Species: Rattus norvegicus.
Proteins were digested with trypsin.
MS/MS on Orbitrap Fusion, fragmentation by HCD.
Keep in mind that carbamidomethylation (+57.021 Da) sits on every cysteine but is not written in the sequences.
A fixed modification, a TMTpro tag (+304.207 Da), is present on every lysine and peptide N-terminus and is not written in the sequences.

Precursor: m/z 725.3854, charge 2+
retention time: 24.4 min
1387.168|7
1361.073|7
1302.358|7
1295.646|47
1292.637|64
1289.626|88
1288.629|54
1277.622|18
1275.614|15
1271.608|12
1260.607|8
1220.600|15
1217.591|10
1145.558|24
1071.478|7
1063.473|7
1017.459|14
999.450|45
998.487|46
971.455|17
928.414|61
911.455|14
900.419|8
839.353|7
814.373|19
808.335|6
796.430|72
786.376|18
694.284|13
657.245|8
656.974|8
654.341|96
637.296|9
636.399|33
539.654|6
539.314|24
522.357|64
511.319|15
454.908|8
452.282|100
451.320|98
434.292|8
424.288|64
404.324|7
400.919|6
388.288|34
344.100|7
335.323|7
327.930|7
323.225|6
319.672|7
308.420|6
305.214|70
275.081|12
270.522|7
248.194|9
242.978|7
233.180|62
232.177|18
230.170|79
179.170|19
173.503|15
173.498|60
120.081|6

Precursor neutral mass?
A neutral mass of 1448.756 Da follows from (m/z − 1.00728) × 2.

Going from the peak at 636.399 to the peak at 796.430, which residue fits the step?
Between the peaks lies a gap of 160.031, matching cysteine (C) with carbamidomethylation, for which the residue mass is 160.031.

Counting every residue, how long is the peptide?
Number of residues: 7.

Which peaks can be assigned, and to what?
mz,ion
451.320,y1+ +K
522.357,y2+ +A
636.399,y3+ +N
796.430,y4+ +C
911.455,y5+ +D
998.487,y6+ +S
452.282,b1+ +F
539.314,b2+ +S
654.341,b3+ +D
814.373,b4+ +C
928.414,b5+ +N
999.450,b6+ +A
434.292,y1-NH3+
424.288,a1+
511.319,a2+
786.376,a4+
900.419,a5+
971.455,a6+
275.081,internal CN
120.081,immonium F
305.214,cleaved tag

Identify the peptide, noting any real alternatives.
FSDCNAK - high

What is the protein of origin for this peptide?
CD59 glycoprotein (Cd59, P27274), residues 64 to 70 (shared; other genes: 1).